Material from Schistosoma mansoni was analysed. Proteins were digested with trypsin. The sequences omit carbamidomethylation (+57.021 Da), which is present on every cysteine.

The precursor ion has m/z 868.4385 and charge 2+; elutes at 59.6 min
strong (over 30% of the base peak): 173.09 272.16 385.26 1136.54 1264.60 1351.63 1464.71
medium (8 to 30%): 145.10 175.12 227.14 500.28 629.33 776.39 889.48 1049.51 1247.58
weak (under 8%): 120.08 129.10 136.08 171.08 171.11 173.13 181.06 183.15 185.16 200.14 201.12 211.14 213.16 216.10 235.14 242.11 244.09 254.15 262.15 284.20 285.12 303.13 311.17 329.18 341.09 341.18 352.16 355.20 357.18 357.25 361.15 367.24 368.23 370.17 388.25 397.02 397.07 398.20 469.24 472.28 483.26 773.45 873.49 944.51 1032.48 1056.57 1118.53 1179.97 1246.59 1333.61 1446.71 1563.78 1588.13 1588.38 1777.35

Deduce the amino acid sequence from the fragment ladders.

Given a precursor m/z of 868.4385 and a charge of 2+, the neutral mass equals 1734.862 Da.

y ladder from the C-terminus, baseline water + proton = 19.018:
y1 175.12: +156.10 = R
y3 385.26: +210.14 = possibly L/I + P
y4 500.28: +115.02 = D
y5 629.33: +129.05 = E
y6 776.39: +147.06 = F
y7 889.48: +113.09 = L/I
y8 1049.51: +160.03 = C(+57.02)
y9 1136.54: +87.03 = S
y10 1264.60: +128.06 = Q
y12 1464.71: +200.11 = possibly L/I + S, or T + V
y13 1563.78: +99.07 = V
Delta mass, final y ion to intact peptide (MH+): 172.09 = possibly A + T

b ions, from the N-terminus, starting at a proton (1.007):
b2 173.09: +172.08 = possibly A + T
b3 272.16: +99.07 = V
b5 472.28: +200.12 = possibly L/I + S, or T + V
b? 1351.63: +879.35 = a gap, not read here
Whole peptide (MH+, less water) minus the last b ion: 366.23 = a gap, not read here

These singly charged ions give only part of the sequence: [172.08]V[200.12]QSCLFED[210.14]R. L = Leu or Ile.

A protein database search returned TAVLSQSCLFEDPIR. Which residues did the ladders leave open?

TA accounts for the 172.08 gap (calc. 172.085).
LS accounts for the 200.12 gap (calc. 200.116).
PI accounts for the 210.14 gap (calc. 210.137).
Peptide mass: 1734.861 Da (calculated).

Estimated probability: 99%
Peak annotations: 1351.63 (b(12)+); 385.26 (y(3)+); 1136.54 (y(9)+); 173.09 (b(2)+); 272.16 (b(3)+); 1464.71 (y(12)+); 1264.60 (y(10)+); 1049.51 (y(8)+); 776.39 (y(6)+); 889.48 (y(7)+); 145.10 (a(2)+); 500.28 (y(4)+); 1247.58 (y(10)-NH3+); 629.33 (y(5)+); 175.12 (y(1)+); 185.16 (internal-VL-CO); 1333.61 (b(12)-H2O+); 201.12 (internal-LS); 216.10 (internal-SQ); 368.23 (y(3)-NH3+); 213.16 (internal-VL); 483.26 (y(4)-NH3+); 1118.53 (y(9)-H2O+); 361.15 (internal-SCL); 1563.78 (y(13)+); 329.18 (internal-LSQ); 472.28 (b(5)+); 367.24 (b(4)-H2O+); 1246.59 (y(10)-H2O+); 1446.71 (y(12)-H2O+); 311.17 (internal-LSQ-H2O); 171.11 (internal-AV); 173.13 (internal-LS-CO); 120.08 (Imm-F); 211.14 (internal-PI); 183.15 (internal-PI-CO); 254.15 (b(3)-H2O+); 284.20 (internal-AVL); 1032.48 (y(8)-NH3+); 303.13 (internal-SQS); 285.12 (internal-SQS-H2O)